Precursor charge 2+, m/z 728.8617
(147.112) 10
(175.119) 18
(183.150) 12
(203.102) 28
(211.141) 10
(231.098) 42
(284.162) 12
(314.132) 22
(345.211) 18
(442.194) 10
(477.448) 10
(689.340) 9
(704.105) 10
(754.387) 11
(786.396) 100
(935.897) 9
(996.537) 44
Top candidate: TETEPIPENTPTK
Conf.: high
Other candidates: none
Mods: none; Formula: C62H101N15O25; Share of listed intensity explained: 81%; Cleavages seen: 6 of 12; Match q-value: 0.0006; Protein: Actin remodeling regulator NHS (NHS, Q6T4R5); Organism: Homo sapiens; Neutral mass: 1455.709 Da; Order not shown by the fragments: T1-E2, T3-E4, P5-I6, E8-T10, P11-T12
Fragment ions: 147.11 is y1 +K, 345.21 is y3 +PT, 689.34 is y6 +ENT, 786.40 is y7 +P, 996.54 is y9 +PI, 231.10 is b2 +TE, 314.13 is b3-H2O, 203.10 is a2, 183.15 is int. PI-CO, 211.14 is int. PI, 442.19 is int. PENT

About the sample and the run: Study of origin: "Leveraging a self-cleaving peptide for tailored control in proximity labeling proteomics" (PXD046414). The sample material stems from Homo sapiens. Sample conditions: material: cells; extract: streptavidin pull-down of biotinylated proteins. Proteins were digested with trypsin. Tandem mass spectra were obtained on Q Exactive HF. Fragment peaks have been charge-reduced to 1+ wherever their charge could be determined.